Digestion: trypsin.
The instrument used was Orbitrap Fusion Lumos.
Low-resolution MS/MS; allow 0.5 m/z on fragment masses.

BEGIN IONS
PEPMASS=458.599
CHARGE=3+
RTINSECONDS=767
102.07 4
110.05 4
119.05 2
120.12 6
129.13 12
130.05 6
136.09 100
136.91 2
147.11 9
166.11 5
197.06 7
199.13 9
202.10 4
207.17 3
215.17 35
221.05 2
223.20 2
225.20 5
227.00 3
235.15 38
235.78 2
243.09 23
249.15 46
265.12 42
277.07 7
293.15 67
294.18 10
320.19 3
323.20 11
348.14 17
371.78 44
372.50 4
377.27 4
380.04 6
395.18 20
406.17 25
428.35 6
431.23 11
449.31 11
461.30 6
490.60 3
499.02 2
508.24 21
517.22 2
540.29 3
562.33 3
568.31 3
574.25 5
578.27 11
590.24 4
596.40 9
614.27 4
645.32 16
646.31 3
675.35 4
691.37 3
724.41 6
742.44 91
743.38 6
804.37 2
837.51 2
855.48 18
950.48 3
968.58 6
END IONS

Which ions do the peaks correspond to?
110.05 Imm-H; 120.12 Imm-F; 129.13 y1-H2O; 136.09 Imm-Y; 147.11 y1; 249.15 a2; 294.18 y2; 323.20 y5^2+; 371.78 y6^2+; 377.27 y3-H2O; 395.18 y3; 406.17 b3; 428.35 y7^2+; 508.24 y4; 645.32 y5; 646.31 y5 isotope; 724.41 y6-H2O; 742.44 y6; 743.38 y6 isotope; 837.51 y7-H2O; 855.48 y7; 968.58 y8

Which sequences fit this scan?
* IYELLPHITFK	confident

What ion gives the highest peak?
m/z 136.09, ion Imm-Y, the immonium ion of tyrosine.

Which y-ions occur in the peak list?
y1, y2, y3, y4, y5, y6, y7 and y8.